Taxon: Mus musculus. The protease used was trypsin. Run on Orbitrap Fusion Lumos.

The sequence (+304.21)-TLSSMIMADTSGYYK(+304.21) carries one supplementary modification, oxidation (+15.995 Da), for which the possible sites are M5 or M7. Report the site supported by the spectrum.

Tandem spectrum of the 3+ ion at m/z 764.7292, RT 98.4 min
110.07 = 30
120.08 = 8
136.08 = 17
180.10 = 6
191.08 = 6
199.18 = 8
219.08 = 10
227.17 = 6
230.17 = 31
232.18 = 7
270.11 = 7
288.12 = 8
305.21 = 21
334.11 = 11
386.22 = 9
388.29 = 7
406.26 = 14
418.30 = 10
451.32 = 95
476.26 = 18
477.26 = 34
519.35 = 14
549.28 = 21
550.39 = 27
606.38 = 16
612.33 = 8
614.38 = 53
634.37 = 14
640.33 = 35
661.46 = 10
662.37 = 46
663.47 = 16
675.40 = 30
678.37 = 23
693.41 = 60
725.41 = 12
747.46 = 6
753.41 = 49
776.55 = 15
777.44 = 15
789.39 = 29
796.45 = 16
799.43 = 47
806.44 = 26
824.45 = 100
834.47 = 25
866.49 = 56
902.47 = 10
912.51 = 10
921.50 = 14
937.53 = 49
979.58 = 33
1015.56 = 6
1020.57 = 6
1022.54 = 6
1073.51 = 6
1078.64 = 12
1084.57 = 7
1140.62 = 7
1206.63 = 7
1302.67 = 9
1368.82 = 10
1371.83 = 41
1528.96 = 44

The modification must be on M7, not on M5, to fit b5 at 824.45 and b6 at 937.53. Localized to M7: (+304.21)-TLSSMIM(+15.99)ADTSGYYK(+304.21).

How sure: 99%
Identified fragments:
451.32 y1 +K(+304.21)
614.38 y2 +Y
777.44 y3 +Y
834.47 y4 +G
921.50 y5 +S
1022.54 y6 +T
406.26 b1 +(+304.21)-T
519.35 b2 +L
606.38 b3 +S
693.41 b4 +S
824.45 b5 +M
937.53 b6 +I
1084.57 b7 +M(+15.99)
675.40 b4-18
806.44 b5-18
1020.57 b7-64
1206.63 b9-64
796.45 a5
270.11 internal-ADT-18
288.12 internal-ADT
334.11 internal-M(+15.99)AD
136.08 Y immonium
305.21 intact tag